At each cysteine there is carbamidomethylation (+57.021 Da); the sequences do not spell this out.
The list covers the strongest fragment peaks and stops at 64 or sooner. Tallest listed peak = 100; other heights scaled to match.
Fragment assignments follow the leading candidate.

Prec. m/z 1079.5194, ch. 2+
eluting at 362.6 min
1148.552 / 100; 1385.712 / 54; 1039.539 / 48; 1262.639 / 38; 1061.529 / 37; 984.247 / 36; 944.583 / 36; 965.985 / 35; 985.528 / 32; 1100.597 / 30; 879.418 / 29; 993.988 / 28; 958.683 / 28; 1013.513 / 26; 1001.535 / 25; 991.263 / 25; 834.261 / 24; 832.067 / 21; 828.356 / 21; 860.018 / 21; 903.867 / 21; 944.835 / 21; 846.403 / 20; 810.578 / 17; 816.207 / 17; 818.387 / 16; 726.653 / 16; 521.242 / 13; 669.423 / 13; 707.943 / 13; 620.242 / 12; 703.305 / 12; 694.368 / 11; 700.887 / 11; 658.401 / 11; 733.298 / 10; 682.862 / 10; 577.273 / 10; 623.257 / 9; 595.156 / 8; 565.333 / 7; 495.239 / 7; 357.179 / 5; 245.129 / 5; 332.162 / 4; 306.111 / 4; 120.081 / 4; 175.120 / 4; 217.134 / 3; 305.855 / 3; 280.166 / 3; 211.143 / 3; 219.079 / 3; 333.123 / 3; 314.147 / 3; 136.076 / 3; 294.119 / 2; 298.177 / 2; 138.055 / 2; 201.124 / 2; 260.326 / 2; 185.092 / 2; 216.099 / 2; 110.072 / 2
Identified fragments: y5 (565.333); y6 +E (694.368); y9 +GFY (1061.529); y10 +S (1148.552); b2 +AM[+15.9949] (219.079); b3 +S (306.111); imm(F) (120.081); imm(Y) (136.076)
Best hit: AM[+15.9949]SPFFEALSGFYEGTFLK - 90%
Molecular formula: C103H144N20O29S | Monoisotopic mass: 2157.0129 Da | Cleavages seen: 6 of 18 | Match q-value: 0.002 | Source protein: Thioredoxin domain-containing protein (BN1205_086390, B9Q1X5) | Organism: Toxoplasma gondii | Order not fixed by the main ion series: A1-M2, P4-L9, G11-Y13, G15-K19

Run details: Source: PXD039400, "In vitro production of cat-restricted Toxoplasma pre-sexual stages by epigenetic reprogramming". Species in the dataset: Homo sapiens and Toxoplasma gondii RH. Recorded for this sample: strain: RH AP2XII-1 mAID / AP2XI-2 mAID; material: infected human foreskin fibroblast cells; genotype: AP2XII-1 and AP2XI-2 conditional double knockdown (auxin-inducible degron); treatment: indole-3-acetic acid (AP2 depletion); time: 48 h; medium: DMEM with 10% fetal bovine serum. Enzymatic digestion was performed using trypsin. The instrument in this experiment was Q Exactive HF.